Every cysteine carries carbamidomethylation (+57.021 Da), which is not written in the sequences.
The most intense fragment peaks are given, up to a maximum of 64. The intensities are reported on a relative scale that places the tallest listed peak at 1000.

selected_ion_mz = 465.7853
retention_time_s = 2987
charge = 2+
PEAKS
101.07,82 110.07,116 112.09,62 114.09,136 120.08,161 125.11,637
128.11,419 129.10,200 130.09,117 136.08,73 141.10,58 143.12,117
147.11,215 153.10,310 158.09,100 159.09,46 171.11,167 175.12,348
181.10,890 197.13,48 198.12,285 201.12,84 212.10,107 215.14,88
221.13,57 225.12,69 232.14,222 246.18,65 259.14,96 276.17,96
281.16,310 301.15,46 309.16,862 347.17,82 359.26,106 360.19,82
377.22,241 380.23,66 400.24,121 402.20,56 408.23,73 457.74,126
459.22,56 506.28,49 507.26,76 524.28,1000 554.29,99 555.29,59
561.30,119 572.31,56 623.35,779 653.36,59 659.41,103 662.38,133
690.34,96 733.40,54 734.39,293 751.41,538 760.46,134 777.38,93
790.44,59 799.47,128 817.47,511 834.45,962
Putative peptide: IGTSNVLVK (confident, 99%)
Modified residues: none
Chemical formula: C41H75N11O13
Mass error: +1.6 ppm
Matched intensity: 15%
Cleavages seen: 5 of 8
From protein: Host cell factor Kelch-repeats domain-containing protein (101746972, A0A8R1WHD7)
Residues: 629-637
Protein's organism: Bombyx mori
Observed mass: 929.556 Da
Stretches of unproven order: I1-G2, S4-V6
Matched peaks: y1-H2O = 129.10; y1-NH3 = 130.09; a2 = 143.12; y1 = 147.11; b2-H2O = 153.10; b2 = 171.11; y2 = 246.18; y3 = 359.26; y8-H2O²⁺ = 400.24; b6-H2O = 554.29; b6 = 572.31; y6 = 659.41; y7 = 760.46; y8-H2O = 799.47

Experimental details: This one is from Bombyx mori. Recorded for this sample: material: whole animal; time: pupa, day 3 post-pupation; stage: pupa. Enzyme: trypsin. Setup: Orbitrap Exploris 480, HCD.